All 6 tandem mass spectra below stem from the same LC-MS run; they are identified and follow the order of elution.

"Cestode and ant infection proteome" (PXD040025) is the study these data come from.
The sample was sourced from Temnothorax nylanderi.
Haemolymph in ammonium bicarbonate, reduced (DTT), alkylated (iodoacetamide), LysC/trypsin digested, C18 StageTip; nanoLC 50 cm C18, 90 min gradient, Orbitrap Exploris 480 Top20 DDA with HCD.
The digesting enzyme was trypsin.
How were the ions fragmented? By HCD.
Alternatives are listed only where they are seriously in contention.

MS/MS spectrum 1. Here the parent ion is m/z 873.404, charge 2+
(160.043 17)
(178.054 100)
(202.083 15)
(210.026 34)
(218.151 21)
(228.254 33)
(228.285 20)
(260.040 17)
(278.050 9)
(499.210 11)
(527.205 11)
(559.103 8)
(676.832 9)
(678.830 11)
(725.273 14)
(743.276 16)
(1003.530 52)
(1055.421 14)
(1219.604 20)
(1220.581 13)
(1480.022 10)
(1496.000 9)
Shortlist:
1. SNMGHSEPASGLC[Carbamidomethyl]SIAK (prob. 90%)
Matched peaks: 202.08 b2, 218.15 y2, 499.21 a5, 527.21 b5, 678.83 y13++, 725.27 b7-H2O, 743.28 b7, 1003.53 y10, 1055.42 b11, 1219.60 y12

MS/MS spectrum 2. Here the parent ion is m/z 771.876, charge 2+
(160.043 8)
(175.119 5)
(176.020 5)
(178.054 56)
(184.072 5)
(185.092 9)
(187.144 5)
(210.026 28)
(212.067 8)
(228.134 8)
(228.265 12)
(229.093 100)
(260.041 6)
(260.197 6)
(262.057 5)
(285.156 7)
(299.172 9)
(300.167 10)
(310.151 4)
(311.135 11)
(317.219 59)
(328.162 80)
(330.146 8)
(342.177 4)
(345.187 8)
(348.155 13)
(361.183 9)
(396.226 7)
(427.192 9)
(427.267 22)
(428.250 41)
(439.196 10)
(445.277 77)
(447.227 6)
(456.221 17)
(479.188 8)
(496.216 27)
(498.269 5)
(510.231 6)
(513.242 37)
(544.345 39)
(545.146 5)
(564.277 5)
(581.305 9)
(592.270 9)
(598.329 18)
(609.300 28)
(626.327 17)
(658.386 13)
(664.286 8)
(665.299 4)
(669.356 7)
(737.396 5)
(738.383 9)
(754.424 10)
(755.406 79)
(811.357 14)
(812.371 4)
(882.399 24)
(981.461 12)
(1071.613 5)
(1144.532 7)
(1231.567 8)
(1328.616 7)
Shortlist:
1. ITPSYVAFTSDGER (prob. 90%)
Protein match: Endoplasmic reticulum chaperone BiP (LOC112467208, A0A6J1R9W4); Residues: 66-79
Matched peaks: 175.12 y1, 187.14 a2, 361.18 y3, 664.29 y6, 811.36 y7, 882.40 y8, 981.46 y9, 1144.53 y10, 1231.57 y11, 1328.62 y12

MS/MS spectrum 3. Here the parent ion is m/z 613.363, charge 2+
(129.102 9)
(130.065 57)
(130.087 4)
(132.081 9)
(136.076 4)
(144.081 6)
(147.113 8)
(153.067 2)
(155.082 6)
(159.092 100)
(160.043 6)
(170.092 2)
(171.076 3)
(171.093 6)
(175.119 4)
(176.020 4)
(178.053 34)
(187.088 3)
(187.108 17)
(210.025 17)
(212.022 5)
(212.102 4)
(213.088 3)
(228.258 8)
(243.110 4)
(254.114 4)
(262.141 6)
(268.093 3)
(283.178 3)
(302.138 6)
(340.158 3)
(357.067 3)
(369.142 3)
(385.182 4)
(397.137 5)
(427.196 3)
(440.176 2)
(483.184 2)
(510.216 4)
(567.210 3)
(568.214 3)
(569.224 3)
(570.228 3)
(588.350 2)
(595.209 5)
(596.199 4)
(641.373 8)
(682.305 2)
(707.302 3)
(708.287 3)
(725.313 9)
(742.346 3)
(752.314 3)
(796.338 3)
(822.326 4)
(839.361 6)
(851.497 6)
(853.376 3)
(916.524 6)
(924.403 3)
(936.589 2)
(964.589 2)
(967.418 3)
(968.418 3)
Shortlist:
1. RLEEIPLLDK (prob. 90%)
Matched peaks: 129.10 y1-H2O, 130.09 y1-NH3, 147.11 y1, 262.14 y2, 641.37 b5, 851.50 b7, 936.59 a8, 964.59 b8

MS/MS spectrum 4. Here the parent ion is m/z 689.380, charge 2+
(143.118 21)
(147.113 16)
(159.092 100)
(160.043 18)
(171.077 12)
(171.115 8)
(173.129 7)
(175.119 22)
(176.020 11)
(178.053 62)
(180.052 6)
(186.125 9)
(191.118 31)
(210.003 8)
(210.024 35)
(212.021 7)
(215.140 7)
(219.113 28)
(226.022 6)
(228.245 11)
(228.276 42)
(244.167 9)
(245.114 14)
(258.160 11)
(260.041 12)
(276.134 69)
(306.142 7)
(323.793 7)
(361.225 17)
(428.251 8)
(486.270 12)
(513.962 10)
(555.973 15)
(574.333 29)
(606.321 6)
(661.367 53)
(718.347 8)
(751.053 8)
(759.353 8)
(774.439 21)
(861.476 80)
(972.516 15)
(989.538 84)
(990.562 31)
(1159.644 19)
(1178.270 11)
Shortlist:
1. AFGIQSLSGTGALR (prob. 99%)
Matched peaks: 143.12 int(GI-CO), 171.12 int(GI), 175.12 y1, 191.12 a2, 219.11 b2, 276.13 b3, 486.27 y10-H2O++, 574.33 y6, 661.37 y7, 861.48 y9, 972.52 y10-NH3, 989.54 y10, 1159.64 y12

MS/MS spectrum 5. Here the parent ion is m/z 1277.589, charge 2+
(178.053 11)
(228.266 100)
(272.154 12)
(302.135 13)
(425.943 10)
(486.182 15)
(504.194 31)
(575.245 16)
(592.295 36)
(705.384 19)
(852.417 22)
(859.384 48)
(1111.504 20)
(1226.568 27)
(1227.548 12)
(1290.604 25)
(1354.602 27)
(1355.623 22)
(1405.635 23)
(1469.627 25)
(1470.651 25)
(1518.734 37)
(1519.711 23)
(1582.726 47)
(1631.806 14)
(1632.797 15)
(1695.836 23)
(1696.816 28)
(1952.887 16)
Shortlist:
1. AETSDVANAILDGADC[Carbamidomethyl]VM[Oxidation]LSGETAK (prob. 90%)
Matched peaks: 302.14 b3, 486.18 b5-H2O, 504.19 b5, 592.30 y6, 705.38 y7, 852.42 y8, 859.38 b9, 1111.50 y10, 1290.60 y13-CH4SO, 1354.60 y13, 1405.64 y14-CH4SO, 1469.63 y14, 1582.73 y15, 1631.81 y16-CH4SO, 1632.80 y16-CH4SO M+1

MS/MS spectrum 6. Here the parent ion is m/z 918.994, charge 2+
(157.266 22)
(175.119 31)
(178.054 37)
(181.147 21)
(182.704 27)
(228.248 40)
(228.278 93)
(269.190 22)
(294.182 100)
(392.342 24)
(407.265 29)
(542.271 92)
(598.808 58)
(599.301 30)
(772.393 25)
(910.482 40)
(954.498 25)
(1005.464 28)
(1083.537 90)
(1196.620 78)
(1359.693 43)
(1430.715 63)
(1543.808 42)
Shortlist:
1. RPTDEELLELYALFK (prob. 90%)
Matched peaks: 294.18 y2, 407.27 y3, 542.27 b9++, 598.81 b10++, 772.39 b13++, 910.48 precursor-NH3++, 954.50 b8, 1083.54 b9, 1196.62 b10, 1359.69 b11, 1430.72 b12, 1543.81 b13